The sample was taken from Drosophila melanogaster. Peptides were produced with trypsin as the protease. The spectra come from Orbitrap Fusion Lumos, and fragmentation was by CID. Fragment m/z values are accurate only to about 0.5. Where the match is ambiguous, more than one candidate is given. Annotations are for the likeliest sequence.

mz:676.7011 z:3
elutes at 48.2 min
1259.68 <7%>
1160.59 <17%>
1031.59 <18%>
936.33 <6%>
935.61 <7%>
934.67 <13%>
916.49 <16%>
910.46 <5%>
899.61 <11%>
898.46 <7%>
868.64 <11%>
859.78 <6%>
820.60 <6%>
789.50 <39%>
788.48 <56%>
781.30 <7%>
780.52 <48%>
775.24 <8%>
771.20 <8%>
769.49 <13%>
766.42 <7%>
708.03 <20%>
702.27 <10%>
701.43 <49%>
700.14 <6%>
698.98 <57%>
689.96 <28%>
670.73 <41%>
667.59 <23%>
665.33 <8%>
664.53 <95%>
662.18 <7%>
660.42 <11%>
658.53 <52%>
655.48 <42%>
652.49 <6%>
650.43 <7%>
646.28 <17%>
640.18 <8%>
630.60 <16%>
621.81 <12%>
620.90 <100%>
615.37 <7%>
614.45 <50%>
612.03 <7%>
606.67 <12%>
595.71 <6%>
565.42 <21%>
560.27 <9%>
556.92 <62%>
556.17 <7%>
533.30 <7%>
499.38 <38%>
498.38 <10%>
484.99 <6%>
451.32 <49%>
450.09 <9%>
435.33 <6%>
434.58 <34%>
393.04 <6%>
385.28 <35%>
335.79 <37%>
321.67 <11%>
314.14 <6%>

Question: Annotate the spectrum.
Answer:
b3++ 335.79
b4++ 385.28
y1 451.32
b6++ 499.38
b2 533.30
b7++ 556.92
b8-H2O++ 612.03
y2 614.45
y2 isotope 615.37
b8++ 620.90
y8++ 630.60
b3-H2O 652.49
b9-H2O++ 655.48
b9++ 664.53
precursor-H2O+++ 670.73
b10-H2O++ 698.98
y3 701.43
y3 isotope 702.27
b10++ 708.03
b4 769.49
b11-H2O++ 780.52
y4 788.48
b5 868.64
y5-H2O 898.46
y5 916.49
y6 1031.59
y7 1160.59
y8 1259.68

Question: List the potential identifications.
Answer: (tmtpro)-EVHVVEDQSSYK(tmtpro)
Assignment confidence: 0.99

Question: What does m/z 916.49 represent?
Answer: The m/z 916.49 peak is y5, meaning the last 5 residues (QSSYK), charge 1+.

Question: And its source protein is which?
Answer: receptor protein-tyrosine kinase (Alk, Q7KJ08), residues 758 to 769.

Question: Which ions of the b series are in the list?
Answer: b2, b3, b4, b5, b6, b7, b8, b9 and b10.

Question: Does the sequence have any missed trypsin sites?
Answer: None present.